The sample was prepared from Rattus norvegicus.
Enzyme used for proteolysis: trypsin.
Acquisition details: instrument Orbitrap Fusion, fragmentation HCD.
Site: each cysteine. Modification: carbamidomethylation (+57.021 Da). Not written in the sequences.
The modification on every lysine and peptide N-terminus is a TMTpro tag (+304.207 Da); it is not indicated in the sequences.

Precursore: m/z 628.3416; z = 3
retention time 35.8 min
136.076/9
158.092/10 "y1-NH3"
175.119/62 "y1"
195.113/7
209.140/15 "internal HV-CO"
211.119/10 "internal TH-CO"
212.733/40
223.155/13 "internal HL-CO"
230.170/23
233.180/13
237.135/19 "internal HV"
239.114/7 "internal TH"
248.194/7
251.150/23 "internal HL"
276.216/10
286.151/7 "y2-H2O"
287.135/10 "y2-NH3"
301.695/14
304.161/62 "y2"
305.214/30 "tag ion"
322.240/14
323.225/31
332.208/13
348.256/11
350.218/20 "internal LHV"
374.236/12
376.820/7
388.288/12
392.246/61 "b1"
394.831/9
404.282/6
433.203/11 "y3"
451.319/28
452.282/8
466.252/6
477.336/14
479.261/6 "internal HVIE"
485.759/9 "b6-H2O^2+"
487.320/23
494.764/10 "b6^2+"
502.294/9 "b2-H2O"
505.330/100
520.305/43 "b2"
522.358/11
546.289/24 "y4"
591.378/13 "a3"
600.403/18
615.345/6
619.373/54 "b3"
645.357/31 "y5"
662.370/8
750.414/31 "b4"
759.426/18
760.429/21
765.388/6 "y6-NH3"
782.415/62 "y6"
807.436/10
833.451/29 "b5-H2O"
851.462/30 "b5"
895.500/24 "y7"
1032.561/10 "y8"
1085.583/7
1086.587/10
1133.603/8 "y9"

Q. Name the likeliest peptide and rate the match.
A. SQVMTHLHVIEER
ID confidence: firm